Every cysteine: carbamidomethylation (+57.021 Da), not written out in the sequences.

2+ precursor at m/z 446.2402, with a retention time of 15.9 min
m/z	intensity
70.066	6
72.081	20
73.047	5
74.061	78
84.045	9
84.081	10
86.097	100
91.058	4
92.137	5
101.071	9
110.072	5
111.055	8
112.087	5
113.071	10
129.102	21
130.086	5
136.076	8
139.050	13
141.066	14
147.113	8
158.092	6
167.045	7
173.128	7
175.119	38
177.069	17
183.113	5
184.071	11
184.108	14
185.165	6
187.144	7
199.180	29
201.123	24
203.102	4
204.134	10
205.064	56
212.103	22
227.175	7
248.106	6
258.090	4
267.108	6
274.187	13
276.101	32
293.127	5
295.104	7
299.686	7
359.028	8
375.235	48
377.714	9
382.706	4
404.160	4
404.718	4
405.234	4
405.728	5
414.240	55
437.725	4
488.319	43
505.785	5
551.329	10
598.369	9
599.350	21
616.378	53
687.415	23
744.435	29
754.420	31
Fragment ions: 175.12 y1; 274.19 y2; 375.24 y3; 488.32 y4; 616.38 y5; 687.42 y6; 744.44 y7; 205.06 b2; 276.10 b3; 404.16 b4; 158.09 y1-NH3; 598.37 y5-H2O; 599.35 y5-NH3; 299.69 y5-H2O^2; 141.07 b2-CH4SO; 212.10 b3-CH4SO; 258.09 b3-H2O; 177.07 a2; 248.11 a3; 414.24 prec-CH4SO^2; 437.73 prec-NH3^2; 173.13 internal TV-CO; 183.11 internal TV-H2O; 201.12 internal TV; 72.08 immonium V; 74.06 immonium T; 84.05 immonium Q-NH3; 86.10 immonium L/I; 101.07 immonium Q; 112.09 immonium R-NH3
Candidate: M(ox)GAQLTVR [0.99]
Formula: C36H66N12O12S
Calculated monoisotopic mass: 890.4644 Da
Precursor mass error: +1.6 ppm
Explained intensity: 72%
Bond coverage: 7 of 7
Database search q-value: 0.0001
Neutral mass: 890.466 Da
Residues the ladder does not order: none

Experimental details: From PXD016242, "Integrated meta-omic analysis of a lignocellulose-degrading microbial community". Experimental condition: organism: SEM1b microbial consortium (Ruminiclostridium thermocellum, Coprothermobacter proteolyticus, Methanothermobacter thermautotrophicus and others); material: cells from culture; medium: spruce cellulose medium; time: 23 h. Peptides were generated by digestion with trypsin. Fragmentation by HCD; spectra measured on Q Exactive.